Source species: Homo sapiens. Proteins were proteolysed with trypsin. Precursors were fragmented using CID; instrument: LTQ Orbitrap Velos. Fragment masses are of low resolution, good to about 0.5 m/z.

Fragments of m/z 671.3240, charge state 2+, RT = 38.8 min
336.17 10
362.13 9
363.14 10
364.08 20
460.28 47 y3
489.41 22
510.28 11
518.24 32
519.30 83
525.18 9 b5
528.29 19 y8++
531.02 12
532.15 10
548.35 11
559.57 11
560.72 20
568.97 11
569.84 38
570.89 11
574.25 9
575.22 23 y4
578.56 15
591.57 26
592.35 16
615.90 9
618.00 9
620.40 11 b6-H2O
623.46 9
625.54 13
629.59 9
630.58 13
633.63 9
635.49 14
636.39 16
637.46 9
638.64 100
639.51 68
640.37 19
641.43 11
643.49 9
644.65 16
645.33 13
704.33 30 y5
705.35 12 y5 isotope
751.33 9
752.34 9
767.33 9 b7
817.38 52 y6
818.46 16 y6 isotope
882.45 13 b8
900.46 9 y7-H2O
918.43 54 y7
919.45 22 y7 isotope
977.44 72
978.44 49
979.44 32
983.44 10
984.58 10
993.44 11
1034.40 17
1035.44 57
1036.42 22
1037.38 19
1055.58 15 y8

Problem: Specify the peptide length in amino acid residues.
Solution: 11 residues long.

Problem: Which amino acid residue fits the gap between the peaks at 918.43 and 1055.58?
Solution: A residue mass of 137.06, that of histidine (H), matches the observed gap of 137.15.

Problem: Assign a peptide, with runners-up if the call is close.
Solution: GQTHTLEDFQR[Label:13C(6)15N(4)], probability 99%

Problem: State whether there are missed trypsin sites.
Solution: No, none.

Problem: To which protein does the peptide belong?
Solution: 3-hydroxyacyl-CoA dehydrogenase type-2 (HSD17B10, Q99714), residues 106 to 116.

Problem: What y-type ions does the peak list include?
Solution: y3, y4, y5, y6, y7 and y8.

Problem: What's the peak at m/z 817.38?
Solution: The peak at m/z 817.38 is assigned to y6, which represents the last 6 residues (LEDFQR), charge 1+.